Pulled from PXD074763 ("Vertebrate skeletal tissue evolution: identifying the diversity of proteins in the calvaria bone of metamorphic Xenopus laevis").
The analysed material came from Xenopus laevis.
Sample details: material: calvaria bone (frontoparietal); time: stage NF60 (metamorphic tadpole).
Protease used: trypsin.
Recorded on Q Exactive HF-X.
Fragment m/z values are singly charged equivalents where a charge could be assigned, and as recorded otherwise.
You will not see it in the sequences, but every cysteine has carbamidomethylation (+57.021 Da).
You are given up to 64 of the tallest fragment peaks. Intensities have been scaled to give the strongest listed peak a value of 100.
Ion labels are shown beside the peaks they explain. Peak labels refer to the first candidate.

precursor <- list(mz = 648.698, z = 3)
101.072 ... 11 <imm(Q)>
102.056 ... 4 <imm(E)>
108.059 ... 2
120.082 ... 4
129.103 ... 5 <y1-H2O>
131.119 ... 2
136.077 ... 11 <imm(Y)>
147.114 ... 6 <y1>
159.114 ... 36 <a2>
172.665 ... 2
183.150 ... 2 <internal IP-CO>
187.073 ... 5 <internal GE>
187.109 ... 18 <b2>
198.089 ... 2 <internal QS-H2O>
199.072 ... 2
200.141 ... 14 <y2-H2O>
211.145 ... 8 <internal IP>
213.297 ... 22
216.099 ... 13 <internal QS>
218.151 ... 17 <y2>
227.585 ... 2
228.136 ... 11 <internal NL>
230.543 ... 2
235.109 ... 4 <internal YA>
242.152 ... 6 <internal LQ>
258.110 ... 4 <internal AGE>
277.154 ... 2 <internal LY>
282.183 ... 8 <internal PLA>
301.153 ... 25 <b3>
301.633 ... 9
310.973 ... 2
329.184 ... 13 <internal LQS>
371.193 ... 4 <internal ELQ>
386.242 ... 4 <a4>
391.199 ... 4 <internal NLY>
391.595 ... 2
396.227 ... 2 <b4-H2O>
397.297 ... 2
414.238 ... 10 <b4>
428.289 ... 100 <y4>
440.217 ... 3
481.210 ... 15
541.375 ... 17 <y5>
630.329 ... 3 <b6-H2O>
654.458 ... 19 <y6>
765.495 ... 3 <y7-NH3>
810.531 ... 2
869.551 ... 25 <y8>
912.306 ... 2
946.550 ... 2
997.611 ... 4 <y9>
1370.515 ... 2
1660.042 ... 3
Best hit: SVNLYAGELQSQLIPLAK
Reliability: secure, 99%
Next best: none close
Matched intensity: 83% | Backbone bonds with an ion: 10 of 17 | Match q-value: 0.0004 | Measured neutral mass: 1943.072 Da